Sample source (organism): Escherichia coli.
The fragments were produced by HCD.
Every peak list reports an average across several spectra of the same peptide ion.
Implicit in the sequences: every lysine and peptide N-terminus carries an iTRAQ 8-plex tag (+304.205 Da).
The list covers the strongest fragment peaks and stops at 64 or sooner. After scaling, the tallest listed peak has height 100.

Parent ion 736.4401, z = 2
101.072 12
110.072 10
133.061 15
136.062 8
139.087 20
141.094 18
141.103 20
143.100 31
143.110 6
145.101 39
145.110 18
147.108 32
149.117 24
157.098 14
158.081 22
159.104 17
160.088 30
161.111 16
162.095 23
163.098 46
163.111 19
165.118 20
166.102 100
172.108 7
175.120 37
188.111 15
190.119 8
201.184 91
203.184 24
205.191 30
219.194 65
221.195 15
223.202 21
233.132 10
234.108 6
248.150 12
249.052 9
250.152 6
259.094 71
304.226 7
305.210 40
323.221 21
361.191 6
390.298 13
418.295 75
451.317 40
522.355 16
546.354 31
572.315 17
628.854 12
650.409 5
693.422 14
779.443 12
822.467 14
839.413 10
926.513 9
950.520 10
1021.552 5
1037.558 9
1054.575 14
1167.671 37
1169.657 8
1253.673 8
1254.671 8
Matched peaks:
418.295 → b1
451.317 → y1
305.210 → cleaved tag
546.354 → b2
522.355 → y2
693.422 → b3
822.467 → b4
1054.575 → y6
390.298 → a1
101.072 → immonium Q
779.443 → y4
950.520 → b5
926.513 → y5
1037.558 → y6-17
1021.552 → b6
650.409 → y3
Potential peptides:
- IQFEQAK, high, 99%
PTMs: only the fixed ones
Formula: C53[13C]14H110N16[15N]2O18
Matched intensity: 22%
Protein: Chromosome partition protein MukB (mukB, P22523)
Protein positions: 864-870
Organism: Escherichia coli